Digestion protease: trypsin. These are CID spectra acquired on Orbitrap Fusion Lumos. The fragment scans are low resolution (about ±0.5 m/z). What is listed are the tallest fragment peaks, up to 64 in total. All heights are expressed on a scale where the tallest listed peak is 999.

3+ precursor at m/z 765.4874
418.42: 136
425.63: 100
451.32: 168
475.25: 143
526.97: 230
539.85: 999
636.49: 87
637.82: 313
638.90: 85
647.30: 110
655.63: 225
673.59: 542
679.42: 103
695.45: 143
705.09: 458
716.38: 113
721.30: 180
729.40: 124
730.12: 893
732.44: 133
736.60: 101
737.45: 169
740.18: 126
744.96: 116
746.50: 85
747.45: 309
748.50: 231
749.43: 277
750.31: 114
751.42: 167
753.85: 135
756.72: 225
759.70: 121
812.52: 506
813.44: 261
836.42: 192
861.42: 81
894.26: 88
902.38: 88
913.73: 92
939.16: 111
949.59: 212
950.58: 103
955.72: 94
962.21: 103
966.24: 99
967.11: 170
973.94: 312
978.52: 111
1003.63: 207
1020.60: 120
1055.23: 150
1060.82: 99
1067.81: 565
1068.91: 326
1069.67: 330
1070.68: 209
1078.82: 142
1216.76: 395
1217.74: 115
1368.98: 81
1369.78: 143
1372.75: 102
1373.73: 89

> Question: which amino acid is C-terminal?
R = arginine.

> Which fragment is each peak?
- 836.42: y8
- 1020.60: y10 +AL
- 1216.76: y12 +PV
- 939.16: y15^2 +K(tmtpro)VE
- 418.42: b1 +(tmtpro)-I
- 1078.82: b4 +K(tmtpro)VE
- 539.85: b4^2
- 637.82: b6^2 +PV
- 730.12: b8^2 +AL
- 955.72: b13^2
- 475.25: y9^2 or b3^2
- 673.59: y13^2 or b7^2
- 949.59: y9 or b3
- 1060.82: b15^2 or b4-H2O
- 759.70: precursor-H2O^3
- 1217.74: y12 isotope

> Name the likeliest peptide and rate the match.
(tmtpro)-IK(tmtpro)VEPVALAPSPVIPR [99%]

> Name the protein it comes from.
Transcription initiation factor TFIID subunit 3 (TAF3, Q5VWG9), residues 745 to 760.

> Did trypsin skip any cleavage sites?
Yes, 1; the enzyme did not cut after K2.

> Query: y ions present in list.
y8, y10, y12 and y15.

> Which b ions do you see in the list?
b1, b4, b6, b8 and b13.